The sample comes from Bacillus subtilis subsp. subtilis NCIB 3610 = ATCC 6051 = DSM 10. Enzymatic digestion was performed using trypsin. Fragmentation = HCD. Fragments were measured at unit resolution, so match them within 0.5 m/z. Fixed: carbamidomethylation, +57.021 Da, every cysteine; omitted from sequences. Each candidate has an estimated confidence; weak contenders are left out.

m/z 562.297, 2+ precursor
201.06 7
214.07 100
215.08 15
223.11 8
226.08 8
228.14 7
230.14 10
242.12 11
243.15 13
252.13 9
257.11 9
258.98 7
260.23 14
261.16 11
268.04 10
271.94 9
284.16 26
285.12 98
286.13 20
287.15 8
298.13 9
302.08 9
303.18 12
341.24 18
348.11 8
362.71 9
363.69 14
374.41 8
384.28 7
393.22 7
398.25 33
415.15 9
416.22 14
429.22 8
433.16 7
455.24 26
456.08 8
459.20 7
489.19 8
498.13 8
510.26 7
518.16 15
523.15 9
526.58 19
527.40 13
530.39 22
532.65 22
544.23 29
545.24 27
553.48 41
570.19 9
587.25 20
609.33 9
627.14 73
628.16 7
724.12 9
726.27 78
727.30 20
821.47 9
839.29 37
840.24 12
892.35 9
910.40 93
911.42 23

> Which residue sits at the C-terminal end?
Lysine [K].

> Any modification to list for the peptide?
The answer is no.

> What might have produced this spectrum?
NVAIVGDGGHGK (very high, 99%)

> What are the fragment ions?
341.24 is y3 | 455.24 is y5 | 570.19 is y6 | 627.14 is y7 | 726.27 is y8 | 363.69 is y8(2+) | 839.29 is y9 | 910.40 is y10 | 214.07 is b2 | 285.12 is b3 | 489.19 is b11(2+) | 268.04 is b3-17 | 257.11 is a3 | 398.25 is b4 or y4 | 553.48 is precursor-18(2+) | 456.08 is y5 13C | 628.16 is y7 13C | 727.30 is y8 13C | 840.24 is y9 13C | 911.42 is y10 13C

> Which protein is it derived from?
UDP-N-acetylbacillosamine N-acetyltransferase (epsM, P71063), residues 3 to 14.

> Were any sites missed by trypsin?
It has none.

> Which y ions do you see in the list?
y3, y5, y6, y7, y8, y9 and y10.

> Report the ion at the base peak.
The signal at m/z 214.07 corresponds to b2, namely the first 2 residues (NV), charge 1+.